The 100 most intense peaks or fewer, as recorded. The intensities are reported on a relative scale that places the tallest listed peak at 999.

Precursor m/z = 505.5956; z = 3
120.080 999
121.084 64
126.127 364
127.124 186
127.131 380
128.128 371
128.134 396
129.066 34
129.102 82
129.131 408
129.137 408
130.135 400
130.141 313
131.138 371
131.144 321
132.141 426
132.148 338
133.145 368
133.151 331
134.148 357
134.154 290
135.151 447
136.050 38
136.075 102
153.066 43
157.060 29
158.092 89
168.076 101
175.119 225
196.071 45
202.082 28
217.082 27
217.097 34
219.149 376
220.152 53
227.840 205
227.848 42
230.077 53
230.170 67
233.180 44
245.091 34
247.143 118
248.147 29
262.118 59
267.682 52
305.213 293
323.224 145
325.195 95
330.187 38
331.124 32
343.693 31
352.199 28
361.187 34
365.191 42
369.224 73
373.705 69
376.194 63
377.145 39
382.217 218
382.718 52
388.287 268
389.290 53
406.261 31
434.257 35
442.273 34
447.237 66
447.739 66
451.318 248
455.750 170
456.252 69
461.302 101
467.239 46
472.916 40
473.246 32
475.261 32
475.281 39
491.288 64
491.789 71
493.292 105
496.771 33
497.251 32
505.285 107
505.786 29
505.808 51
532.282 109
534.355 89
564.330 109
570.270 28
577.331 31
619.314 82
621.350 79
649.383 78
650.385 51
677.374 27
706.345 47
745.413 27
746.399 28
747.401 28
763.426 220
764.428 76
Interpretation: [+304.2071]-TSAGTSSSGVSNR
Confidence in the match: 0.90
Theoretical neutral mass: 1513.7657 Da
Mass error: -0.5 ppm
Matched intensity: 57%
Backbone bonds with an ion: 10 of 12
Source protein: Histone-lysine N-methyltransferase 2A (KMT2A, Q03164)
Organism: Homo sapiens
Precursor neutral mass: 1513.765 Da
Fragment annotation:
reporter 135.151
reporter 132.141
reporter 129.137
reporter 129.131
reporter 130.135
reporter 128.134
reporter 127.131
reporter 131.138
reporter 128.128
reporter 133.145
reporter 126.127
reporter 134.148
reporter 132.148
reporter 133.151
reporter 131.144
reporter 130.141
cleaved tag 305.213
reporter 134.154
y1 175.119
reporter 127.124
y5 532.282
b3 564.330
b2 493.292
y1-NH3 158.092
y6 619.314
b4 621.350
y3 376.194
y7 706.345
b2-H2O 475.281
y4 475.261
b1 406.261

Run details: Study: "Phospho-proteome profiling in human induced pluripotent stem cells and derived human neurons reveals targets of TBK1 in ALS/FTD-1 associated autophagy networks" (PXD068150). Biological source: Homo sapiens. Digestion enzyme: trypsin. Precursor fragmentation: HCD.